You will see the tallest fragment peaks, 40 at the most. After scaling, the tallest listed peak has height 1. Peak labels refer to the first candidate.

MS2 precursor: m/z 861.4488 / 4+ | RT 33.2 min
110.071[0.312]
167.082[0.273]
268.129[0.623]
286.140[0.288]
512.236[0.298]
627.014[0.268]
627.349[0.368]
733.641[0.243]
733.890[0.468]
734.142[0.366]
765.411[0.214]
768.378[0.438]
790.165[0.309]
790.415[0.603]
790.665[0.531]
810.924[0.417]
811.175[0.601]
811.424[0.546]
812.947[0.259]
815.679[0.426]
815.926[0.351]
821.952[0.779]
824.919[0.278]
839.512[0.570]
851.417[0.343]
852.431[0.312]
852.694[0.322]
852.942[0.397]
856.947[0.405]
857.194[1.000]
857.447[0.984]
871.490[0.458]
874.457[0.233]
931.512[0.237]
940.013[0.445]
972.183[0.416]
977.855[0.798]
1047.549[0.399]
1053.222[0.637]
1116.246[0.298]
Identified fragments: 765.411 y13++, 821.952 y14++, 871.490 y15++, 940.013 y16++, 627.014 y16+++, 977.855 y24+++, 1053.222 y26+++, 790.165 y26++++, 286.140 b3, 512.236 b5, 851.417 b14++, 812.947 y14-H2O++, 931.512 y16-NH3++, 167.082 b2-H2O, 268.129 b3-H2O, 856.947 precursor-H2O++++, 857.194 precursor-NH3++++, 110.071 Imm-H, 627.349 y16+++ iso1, 790.415 y26++++ iso1, 790.665 y26++++ iso2, 857.447 precursor-NH3++++ iso1
Ranking:
#1 PSTPEPHEQWYVLHVLSGQENSVRDRIIR [0.60]
Observed mass: 3441.766 Da

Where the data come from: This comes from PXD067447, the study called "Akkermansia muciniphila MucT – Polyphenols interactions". The sample was obtained from Akkermansia muciniphila ATCC BAA-835. Experimental condition: strain: MucT (ATCC BAA-835); material: cells; medium: basal medium; treatment: vehicle control; time: 12 h. Digest: trypsin. For these measurements the instrument was Orbitrap Exploris 480 and fragmentation was done by HCD.